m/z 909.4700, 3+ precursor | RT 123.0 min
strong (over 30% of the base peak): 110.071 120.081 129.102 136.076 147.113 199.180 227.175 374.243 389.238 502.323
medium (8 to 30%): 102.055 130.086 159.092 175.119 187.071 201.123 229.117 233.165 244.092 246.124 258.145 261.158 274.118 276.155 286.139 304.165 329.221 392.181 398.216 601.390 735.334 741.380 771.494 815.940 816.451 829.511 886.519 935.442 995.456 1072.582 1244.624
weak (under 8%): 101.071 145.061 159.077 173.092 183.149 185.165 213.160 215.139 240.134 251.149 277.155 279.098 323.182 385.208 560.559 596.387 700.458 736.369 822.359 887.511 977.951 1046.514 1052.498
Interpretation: IIFLHGKVNEASGDGDGEDAVVILEK selected as M+1 [tentative, 60%] / IIFLHGKVN(+0.98)EASGDGDGEDAVVILEK [doubtful, 30%]
Protein's organism: Homo sapiens
Neutral mass: 2725.388 Da (M+1 peak)
Peak labels for the first candidate:
a2 199.180
b2 227.175
y1-H2O 129.102
H immonium 110.071
F immonium 120.081
y4 502.323
b3 374.243
y3 389.238
y1 147.113
y5 601.390
y2-H2O 258.145
y1-NH3 130.086
y2 276.155
y10 1072.582
NE internal 244.092
E immonium 102.055
DAV internal 286.139
IF-CO internal 233.165
y12 1244.624
y8 886.519
y7 771.494
GE internal 187.071
FLH internal 398.216
b14 2+ 741.380
IF internal 261.158
b19 2+ 977.951
HGK internal 323.182
SG internal 145.061
VI internal 213.160
VI-CO internal 185.165
LH internal 251.149
y6 700.458
DAVV internal 385.208
AS internal 159.077

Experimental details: The sample is from Homo sapiens. Sample details: material: peripheral blood mononuclear cells; treatment: inflammatory stimulation plus dexamethasone; extract: cytoplasmic proteins. Enzyme: trypsin. Fragmentation technique: HCD.